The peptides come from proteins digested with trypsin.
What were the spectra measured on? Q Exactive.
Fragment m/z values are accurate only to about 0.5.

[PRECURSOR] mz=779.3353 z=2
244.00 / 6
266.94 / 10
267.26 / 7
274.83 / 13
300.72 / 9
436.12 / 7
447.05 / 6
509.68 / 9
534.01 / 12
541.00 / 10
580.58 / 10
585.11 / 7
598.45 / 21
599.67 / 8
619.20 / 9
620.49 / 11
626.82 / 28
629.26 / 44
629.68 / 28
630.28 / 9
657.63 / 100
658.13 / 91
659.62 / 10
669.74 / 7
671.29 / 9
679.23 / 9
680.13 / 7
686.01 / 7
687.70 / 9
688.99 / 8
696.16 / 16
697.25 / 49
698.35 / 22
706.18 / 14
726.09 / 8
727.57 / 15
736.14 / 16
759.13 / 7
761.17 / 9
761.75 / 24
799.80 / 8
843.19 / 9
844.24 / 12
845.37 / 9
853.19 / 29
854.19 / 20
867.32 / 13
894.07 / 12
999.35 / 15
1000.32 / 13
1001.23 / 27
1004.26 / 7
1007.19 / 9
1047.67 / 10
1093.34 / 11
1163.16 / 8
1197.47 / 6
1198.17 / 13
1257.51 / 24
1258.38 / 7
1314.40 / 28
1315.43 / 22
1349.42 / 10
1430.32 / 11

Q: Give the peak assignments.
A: 657.63 [y12++]; 697.25 [y6]; 629.26 [y11++]; 853.19 [y8]; 1314.40 [y12]; 1257.51 [y11]; 1315.43 [y12 iso1]; 698.35 [y6 iso1]; 854.19 [y8 iso1]; 534.01 [y5]; 844.24 [b8-NH3]; 1093.34 [b10-H2O]; 580.58 [y10++]; 541.00 [b5-NH3]; 679.23 [y6-H2O]; 1007.19 [b9-NH3]; 843.19 [b8-H2O]; 1258.38 [y11 iso1]; 244.00 [b2]; 447.05 [y4]; 1197.47 [a11]

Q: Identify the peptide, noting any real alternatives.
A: NEGPC[+57.0215]FGVYSNGEK (prob. 0.99)

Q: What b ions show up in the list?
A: b2.